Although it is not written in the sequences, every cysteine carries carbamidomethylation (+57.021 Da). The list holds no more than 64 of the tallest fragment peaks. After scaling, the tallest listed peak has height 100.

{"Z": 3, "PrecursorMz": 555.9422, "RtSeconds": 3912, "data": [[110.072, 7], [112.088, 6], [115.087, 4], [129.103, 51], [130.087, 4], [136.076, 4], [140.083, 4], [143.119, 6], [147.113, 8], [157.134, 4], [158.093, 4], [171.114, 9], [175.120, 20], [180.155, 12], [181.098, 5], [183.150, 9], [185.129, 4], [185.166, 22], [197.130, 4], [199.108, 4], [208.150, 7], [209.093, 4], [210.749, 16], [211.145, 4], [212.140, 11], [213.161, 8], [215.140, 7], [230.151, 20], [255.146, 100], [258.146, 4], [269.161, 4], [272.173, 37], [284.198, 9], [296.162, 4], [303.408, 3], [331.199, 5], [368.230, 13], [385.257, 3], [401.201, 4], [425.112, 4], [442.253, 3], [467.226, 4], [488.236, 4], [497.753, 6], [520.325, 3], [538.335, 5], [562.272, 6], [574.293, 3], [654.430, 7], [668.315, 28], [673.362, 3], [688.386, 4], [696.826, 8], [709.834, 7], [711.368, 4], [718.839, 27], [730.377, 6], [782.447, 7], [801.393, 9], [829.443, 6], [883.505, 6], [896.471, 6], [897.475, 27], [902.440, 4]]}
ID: TKTPDEIREEYER
Reliability: 0.99
Alternative assignments: none
Modifications: none
Chemical formula: C70H112N20O27
Calculated monoisotopic mass: 1664.8006 Da
Precursor mass error: +2.5 ppm
Explained intensity: 22%
Backbone bonds with an ion: 6 of 12
Protein's organism: Drosophila melanogaster
Observed mass: 1664.805 Da
Peak annotations: 175.120 = y1 +R, 467.226 = y3 +YE, 497.753 = y7^2+, 562.272 = y8^2+ +E, 668.315 = y10^2+ +PD, 718.839 = y11^2+ +T, 230.151 = b2 +TK, 331.199 = b3 +T, 158.093 = y1-NH3, 709.834 = y11-H2O^2+, 212.140 = b2-H2O, 112.088 = Imm-R-NH3, 136.076 = Imm-Y

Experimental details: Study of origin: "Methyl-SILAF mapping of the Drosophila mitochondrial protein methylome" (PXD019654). This one is from Drosophila melanogaster. Digest: trypsin. Fragmentation method: HCD.